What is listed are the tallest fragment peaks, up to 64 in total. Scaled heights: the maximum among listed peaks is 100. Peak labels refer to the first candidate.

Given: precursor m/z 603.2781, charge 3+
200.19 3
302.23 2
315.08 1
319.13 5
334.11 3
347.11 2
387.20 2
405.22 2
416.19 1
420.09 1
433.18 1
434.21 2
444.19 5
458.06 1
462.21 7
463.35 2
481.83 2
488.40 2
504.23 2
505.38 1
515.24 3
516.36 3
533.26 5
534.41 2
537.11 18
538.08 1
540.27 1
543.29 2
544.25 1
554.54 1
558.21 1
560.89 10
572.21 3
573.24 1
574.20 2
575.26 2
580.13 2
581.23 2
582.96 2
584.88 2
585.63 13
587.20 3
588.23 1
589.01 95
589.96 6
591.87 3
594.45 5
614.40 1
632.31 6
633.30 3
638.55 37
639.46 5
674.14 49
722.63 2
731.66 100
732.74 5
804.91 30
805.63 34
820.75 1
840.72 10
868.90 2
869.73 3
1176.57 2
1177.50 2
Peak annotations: 1176.57: y10; 589.01: y10²⁺; 638.55: y11²⁺ +V; 674.14: y12²⁺ +A; 731.66: y13²⁺ +D; 804.91: y14²⁺ +F; 537.11: y14³⁺; 840.72: y15²⁺ +A; 560.89: y15³⁺; 868.90: y16²⁺ +G; 200.19: b3 +AGA; 347.11: b4 +F; 462.21: b5 +D; 533.26: b6 +A; 632.31: b7 +V; 515.24: b6-H2O; 463.35: b5 isotope; 534.41: b6 isotope; 633.30: b7 isotope; 1177.50: y10 isotope
Match: AGAFDAVPC[+71.0371]YHWSAGGK 65% or other 35%
Precursor neutral mass: 1806.812 Da

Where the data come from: In terms of species, the sample is from Mus musculus. Sample details: strain: Neuro2A; material: cells; extract: anti-FLAG immunoprecipitate, SDS-PAGE separated. The proteins underwent trypsin digestion. Acquired on LTQ Orbitrap. Fragment masses are of low resolution, good to about 0.5 m/z.